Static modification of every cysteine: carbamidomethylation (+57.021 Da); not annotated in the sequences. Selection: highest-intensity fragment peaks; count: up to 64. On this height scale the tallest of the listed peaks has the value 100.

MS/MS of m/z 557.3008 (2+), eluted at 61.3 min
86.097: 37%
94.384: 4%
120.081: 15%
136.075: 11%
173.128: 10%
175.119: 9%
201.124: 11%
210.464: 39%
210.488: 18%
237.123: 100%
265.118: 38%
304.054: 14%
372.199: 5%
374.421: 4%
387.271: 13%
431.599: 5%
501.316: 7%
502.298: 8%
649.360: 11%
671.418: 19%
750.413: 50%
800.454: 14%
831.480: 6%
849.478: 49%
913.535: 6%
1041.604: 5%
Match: TYVTFDVIR
Conf.: 0.99
Mods: none
Chemical formula: C52H80N12O15
Calculated monoisotopic mass: 1112.5866 Da
Mass error: +0.4 ppm
Bonds covered: 6 of 8
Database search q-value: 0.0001
Taxon: Toxoplasma gondii
Neutral mass: 1112.587 Da
Residues the ladder does not order: T1-Y2, V7-I8
Labelled peaks: 237.12 a2, 750.41 y6, 849.48 y7, 265.12 b2, 86.10 Imm-L/I, 120.08 Imm-F, 387.27 y3, 201.12 VT internal, 136.08 Imm-Y, 649.36 y5, 173.13 VT-CO internal, 175.12 y1, 502.30 y4, 831.48 y7-H2O

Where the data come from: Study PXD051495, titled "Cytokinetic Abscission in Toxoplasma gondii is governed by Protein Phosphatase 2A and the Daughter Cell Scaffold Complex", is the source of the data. Origin (species): Toxoplasma gondii. The digestion used trypsin. Mass spectrometer used: Q Exactive HF.